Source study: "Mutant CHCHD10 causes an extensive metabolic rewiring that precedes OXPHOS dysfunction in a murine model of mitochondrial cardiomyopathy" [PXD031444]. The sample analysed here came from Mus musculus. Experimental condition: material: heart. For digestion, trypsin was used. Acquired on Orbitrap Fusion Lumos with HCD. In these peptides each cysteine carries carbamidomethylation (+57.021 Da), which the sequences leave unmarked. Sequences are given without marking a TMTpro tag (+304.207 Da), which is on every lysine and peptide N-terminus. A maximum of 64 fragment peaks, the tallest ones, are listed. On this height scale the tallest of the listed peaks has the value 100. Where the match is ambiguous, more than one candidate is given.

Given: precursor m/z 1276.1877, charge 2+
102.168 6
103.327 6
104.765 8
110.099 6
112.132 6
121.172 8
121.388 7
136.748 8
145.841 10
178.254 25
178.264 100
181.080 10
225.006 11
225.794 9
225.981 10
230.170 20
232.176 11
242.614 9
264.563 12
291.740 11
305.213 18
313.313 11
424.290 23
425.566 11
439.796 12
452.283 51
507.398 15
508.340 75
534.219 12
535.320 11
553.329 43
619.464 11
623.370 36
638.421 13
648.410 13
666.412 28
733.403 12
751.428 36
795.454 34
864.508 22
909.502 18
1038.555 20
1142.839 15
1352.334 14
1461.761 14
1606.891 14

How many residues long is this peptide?
Residues: 17.

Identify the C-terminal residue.
That is lysine (K).

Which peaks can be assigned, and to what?
- whole tag, 305.213
- a1, 424.290
- b1, 452.283
- y2, 508.340
- b2-H2O, 535.320
- b2, 553.329
- y3, 623.370
- a3, 638.421
- b3-H2O, 648.410
- b3, 666.412
- y4, 751.428
- b4, 795.454
- y5, 864.508
- b5, 909.502
- b6, 1038.555

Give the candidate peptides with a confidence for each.
FTIENEGTYTVQIQDGK
Posterior probability: 99%